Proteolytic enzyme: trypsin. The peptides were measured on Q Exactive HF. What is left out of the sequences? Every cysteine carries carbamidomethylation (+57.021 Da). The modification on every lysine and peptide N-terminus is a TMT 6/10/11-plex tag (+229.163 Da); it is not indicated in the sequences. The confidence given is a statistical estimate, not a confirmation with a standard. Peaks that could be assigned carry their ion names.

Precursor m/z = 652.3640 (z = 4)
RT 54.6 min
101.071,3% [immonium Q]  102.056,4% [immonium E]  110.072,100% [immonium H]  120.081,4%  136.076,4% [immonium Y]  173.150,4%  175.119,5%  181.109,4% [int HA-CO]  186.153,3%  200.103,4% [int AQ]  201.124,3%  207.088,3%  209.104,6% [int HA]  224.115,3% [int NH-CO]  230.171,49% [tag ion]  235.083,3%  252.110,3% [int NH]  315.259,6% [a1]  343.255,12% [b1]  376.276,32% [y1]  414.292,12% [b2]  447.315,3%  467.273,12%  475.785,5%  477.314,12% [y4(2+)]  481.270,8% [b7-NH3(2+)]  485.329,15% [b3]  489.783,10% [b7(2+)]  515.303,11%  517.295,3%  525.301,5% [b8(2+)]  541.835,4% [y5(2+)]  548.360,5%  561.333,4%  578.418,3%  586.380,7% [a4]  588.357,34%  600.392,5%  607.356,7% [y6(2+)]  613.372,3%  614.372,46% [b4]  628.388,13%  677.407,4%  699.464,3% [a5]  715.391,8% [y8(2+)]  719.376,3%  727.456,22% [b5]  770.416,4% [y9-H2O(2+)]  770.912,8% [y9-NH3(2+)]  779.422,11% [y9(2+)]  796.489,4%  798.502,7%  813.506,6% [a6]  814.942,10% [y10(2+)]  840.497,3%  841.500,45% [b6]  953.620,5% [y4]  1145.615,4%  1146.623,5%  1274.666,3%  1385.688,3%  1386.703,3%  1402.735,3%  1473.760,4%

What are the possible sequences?
LAAELNHAQESMEGYKK (prob. 99%)